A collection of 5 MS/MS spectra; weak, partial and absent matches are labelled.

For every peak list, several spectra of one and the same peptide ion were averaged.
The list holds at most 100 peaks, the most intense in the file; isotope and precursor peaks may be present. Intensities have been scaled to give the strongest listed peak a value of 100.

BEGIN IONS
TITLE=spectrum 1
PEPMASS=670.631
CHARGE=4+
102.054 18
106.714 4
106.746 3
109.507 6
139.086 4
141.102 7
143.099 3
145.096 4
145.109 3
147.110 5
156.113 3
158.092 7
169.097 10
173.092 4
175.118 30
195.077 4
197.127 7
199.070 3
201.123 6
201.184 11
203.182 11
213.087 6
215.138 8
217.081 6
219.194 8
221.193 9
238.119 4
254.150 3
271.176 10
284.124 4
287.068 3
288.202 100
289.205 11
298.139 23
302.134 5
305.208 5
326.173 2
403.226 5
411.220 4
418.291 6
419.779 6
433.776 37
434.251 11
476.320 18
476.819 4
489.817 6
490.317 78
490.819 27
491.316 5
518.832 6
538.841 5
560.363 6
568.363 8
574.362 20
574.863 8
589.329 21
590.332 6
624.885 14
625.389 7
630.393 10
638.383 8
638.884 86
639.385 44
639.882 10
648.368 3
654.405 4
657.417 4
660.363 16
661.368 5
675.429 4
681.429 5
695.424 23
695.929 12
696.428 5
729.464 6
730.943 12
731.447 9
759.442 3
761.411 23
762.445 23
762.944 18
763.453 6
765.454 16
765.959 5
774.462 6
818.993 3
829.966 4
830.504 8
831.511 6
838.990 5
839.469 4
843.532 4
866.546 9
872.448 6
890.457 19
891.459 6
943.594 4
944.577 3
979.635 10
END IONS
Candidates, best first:
- (itraq8)-EK(itraq8)IPAEIASEIETAVSDLR (confidence 0.99)
Interpreted peaks:
| m/z | ion |
|---|---|
| 102.054 | E immonium |
| 141.102 | int(PA-28) |
| 145.096 | int(TA-28) |
| 158.092 | y1-17 |
| 169.097 | int(PA) |
| 173.092 | int(TA) |
| 175.118 | y1 |
| 199.070 | int(SE-18) |
| 217.081 | int(SE) |
| 271.176 | y2-17 |
| 284.124 | int(ETA-18) |
| 288.202 | y2 |
| 289.205 | y2 iso1 |
| 298.139 | int(PAE) |
| 302.134 | int(ETA) |
| 305.208 | cleaved tag |
| 403.226 | y3 |
| 411.220 | int(IPAE) |
| 433.776 | b2(2+) |
| 434.251 | b1 |
| 490.317 | b3(2+) |
| 490.819 | b3(2+) iso1 |
| 491.316 | b3(2+) iso2 |
| 538.841 | b4(2+) |
| 574.362 | b5(2+) |
| 574.863 | b5(2+) iso1 |
| 589.329 | y5 |
| 590.332 | y5 iso1 |
| 638.884 | b6(2+) |
| 639.385 | b6(2+) iso1 |
| 639.882 | b6(2+) iso2 |
| 660.363 | y6 |
| 661.368 | y6 iso1 |
| 695.424 | b7(2+) |
| 695.929 | b7(2+) iso1 |
| 696.428 | b7(2+) iso2 |
| 730.943 | b8(2+) |
| 731.447 | b8(2+) iso1 |
| 761.411 | y7 |
| 765.454 | b9-18(2+) |
| 765.959 | b9-18(2+) iso1 |
| 774.462 | b9(2+) |
| 829.966 | b10-18(2+) |
| 838.990 | b10(2+) |
| 866.546 | b2 |
| 872.448 | y8-18 |
| 890.457 | y8 |
| 891.459 | y8 iso1 |
| 979.635 | b3 |

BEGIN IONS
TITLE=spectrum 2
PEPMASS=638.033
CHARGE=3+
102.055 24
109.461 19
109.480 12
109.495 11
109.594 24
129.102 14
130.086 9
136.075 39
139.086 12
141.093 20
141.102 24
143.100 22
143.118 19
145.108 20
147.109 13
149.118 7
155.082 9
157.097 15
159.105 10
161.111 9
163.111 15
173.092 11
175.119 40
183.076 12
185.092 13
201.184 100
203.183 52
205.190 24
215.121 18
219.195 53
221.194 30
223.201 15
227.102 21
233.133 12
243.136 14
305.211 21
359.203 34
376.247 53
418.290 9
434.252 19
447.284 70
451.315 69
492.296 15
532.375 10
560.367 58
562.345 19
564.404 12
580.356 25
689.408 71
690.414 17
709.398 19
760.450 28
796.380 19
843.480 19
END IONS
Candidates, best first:
- (itraq8)-AALEATATGLEEK(itraq8) (confidence 0.99)
Interpreted peaks:
| m/z | ion |
|---|---|
| 102.055 | E immonium |
| 305.211 | cleaved tag |
| 376.247 | b1 |
| 447.284 | b2 |
| 451.315 | y1 |
| 532.375 | a3 |
| 560.367 | b3 |
| 562.345 | y2-18 |
| 580.356 | y2 |
| 689.408 | b4 |
| 690.414 | b4 iso1 |
| 709.398 | y3 |
| 760.450 | b5 |
| 843.480 | b6-18 |

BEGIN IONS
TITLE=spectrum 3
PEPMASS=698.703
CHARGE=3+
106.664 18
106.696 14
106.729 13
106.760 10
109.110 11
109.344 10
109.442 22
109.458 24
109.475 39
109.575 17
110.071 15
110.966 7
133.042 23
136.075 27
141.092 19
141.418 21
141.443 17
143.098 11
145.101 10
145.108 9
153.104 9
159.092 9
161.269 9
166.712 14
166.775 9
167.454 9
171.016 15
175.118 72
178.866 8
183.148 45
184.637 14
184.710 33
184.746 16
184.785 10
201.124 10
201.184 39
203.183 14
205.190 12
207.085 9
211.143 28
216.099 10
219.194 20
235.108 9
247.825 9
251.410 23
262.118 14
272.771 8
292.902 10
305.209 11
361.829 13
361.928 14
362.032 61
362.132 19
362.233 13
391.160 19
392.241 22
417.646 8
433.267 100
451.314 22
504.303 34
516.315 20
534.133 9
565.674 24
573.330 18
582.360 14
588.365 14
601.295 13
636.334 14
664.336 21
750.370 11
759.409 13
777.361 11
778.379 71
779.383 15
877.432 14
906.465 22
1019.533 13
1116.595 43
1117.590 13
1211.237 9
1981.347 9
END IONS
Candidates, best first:
- (itraq8)-QAC(cam)NVTPLFNELIDR (confidence 0.99)
Interpreted peaks:
| m/z | ion |
|---|---|
| 133.042 | C(cam) immonium |
| 175.118 | y1 |
| 305.209 | cleaved tag |
| 391.160 | int(FNE) |
| 433.267 | b1 |
| 504.303 | b2 |
| 516.315 | y4 |
| 601.295 | int(PLFNE) |
| 636.334 | a3 |
| 664.336 | b3 |
| 759.409 | y6 |
| 778.379 | b4 |
| 779.383 | b4 iso1 |
| 877.432 | b5 |
| 906.465 | y7 |
| 1019.533 | y8 |
| 1116.595 | y9 |
| 1117.590 | y9 iso1 |

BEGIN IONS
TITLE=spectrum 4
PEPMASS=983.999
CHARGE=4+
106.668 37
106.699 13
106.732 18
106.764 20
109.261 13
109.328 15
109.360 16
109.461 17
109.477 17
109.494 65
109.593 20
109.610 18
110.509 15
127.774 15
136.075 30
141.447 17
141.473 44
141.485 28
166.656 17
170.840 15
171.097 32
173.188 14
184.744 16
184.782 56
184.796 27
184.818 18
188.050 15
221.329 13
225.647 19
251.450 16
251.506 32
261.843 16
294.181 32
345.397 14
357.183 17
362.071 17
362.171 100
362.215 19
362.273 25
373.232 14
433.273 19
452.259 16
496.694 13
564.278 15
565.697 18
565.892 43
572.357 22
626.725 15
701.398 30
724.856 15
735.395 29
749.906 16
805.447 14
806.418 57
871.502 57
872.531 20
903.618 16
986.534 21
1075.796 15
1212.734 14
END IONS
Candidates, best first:
- (itraq8)-QSQSAPLTVEEQIM(ox)TIYTGTN(deam)GYLDGLEIGQVR (confidence 0.50)
- (itraq8)-QSQSAPLTVEEQ(deam)IM(ox)TIYTGTNGYLDGLEIGQVR (confidence 0.10)
- something else (confidence 0.40)
Interpreted peaks for the leading candidate:
| m/z | ion |
|---|---|
| 136.075 | Y immonium |
| 433.273 | b1 |
| 572.357 | y5 |
| 701.398 | y6 |
| 735.395 | b4 |
| 871.502 | y8 |
| 986.534 | y9 |

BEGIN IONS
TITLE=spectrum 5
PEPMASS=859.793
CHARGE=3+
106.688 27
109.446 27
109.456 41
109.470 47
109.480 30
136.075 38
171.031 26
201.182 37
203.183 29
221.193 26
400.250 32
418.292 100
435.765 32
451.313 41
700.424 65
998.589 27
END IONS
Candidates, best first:
- (itraq8)-LPANVAAGMEELYWNYK(itraq8) (confidence 0.90)
Interpreted peaks:
| m/z | ion |
|---|---|
| 136.075 | Y immonium |
| 418.292 | b1 |
| 451.313 | y1 |
| 700.424 | b4 |
| 998.589 | b8 |

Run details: Sampled organism(s): Arabidopsis thaliana. Peptides were fragmented with HCD.